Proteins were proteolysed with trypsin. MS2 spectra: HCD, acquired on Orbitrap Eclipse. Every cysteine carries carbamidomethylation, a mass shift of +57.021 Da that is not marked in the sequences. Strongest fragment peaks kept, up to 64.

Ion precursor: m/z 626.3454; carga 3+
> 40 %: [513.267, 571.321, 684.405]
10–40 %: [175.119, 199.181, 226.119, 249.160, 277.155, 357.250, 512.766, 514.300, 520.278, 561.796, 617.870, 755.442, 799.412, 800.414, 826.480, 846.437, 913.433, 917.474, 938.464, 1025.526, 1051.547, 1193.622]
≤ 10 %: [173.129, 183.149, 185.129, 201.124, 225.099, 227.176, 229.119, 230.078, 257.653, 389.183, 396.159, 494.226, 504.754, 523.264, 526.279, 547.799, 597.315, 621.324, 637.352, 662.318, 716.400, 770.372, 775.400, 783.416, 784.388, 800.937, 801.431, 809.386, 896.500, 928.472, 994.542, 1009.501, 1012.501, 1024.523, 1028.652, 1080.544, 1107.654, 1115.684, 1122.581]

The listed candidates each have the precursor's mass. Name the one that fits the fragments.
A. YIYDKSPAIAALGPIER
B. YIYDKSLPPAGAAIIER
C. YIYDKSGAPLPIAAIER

A. The counts of b and y ions that match are 18 for A, 5 for B and 5 for C.

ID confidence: high
Fragment matches:
* 175.119 = y1+
* 185.129 = int AI
* 249.160 = a2+
* 257.653 = y4++
* 277.155 = b2+
* 494.226 = int YDKS
* 514.300 = y4+
* 520.278 = int IYDK
* 526.279 = b9++
* 561.796 = b10++
* 571.321 = y5+
* 597.315 = b11++
* 684.405 = y6+
* 755.442 = y7+
* 770.372 = b6+
* 800.937 = y15++
* 826.480 = y8+
* 938.464 = b8+
* 1051.547 = b9+
* 1107.654 = y11+
* 1122.581 = b10+
* 1193.622 = b11+